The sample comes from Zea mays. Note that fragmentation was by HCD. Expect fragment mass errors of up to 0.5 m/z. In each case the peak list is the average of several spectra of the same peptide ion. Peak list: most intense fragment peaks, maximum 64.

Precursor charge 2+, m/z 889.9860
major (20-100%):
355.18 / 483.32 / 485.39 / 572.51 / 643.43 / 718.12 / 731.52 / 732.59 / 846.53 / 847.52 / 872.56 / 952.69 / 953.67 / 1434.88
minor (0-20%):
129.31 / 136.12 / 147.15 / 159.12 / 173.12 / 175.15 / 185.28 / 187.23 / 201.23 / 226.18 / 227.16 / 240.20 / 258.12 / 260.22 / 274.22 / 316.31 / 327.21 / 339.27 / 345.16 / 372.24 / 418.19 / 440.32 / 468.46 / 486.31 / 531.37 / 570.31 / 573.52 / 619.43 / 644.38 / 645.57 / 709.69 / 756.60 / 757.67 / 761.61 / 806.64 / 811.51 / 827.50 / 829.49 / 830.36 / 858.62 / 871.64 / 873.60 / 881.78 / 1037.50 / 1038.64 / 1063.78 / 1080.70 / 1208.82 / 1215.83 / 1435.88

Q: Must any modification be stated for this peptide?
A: No reportable modification.

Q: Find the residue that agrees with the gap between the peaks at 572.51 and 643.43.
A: A gap of 70.92 fits alanine (A), residue mass 71.04.

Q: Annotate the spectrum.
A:
| m/z | ion |
|---|---|
| 147.15 | y1 |
| 260.22 | y2 |
| 485.39 | y4 |
| 572.51 | y5 |
| 643.43 | y6 |
| 756.60 | y7 |
| 952.69 | y9 |
| 1080.70 | y10 |
| 1208.82 | y11 |
| 1434.88 | y13 |
| 718.12 | y13^2+ |
| 761.61 | y14^2+ |
| 159.12 | b2 |
| 258.12 | b3 |
| 345.16 | b4 |
| 827.50 | b8 |
| 1063.78 | y10-NH3 |
| 240.20 | b3-H2O |
| 327.21 | b4-H2O |
| 486.31 | y4 isotope |
| 573.52 | y5 isotope |
| 757.67 | y7 isotope |
| 953.67 | y9 isotope |
| 1435.88 | y13 isotope |

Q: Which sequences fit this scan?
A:
- ASVSPEQQPVIASPQLK: 0.99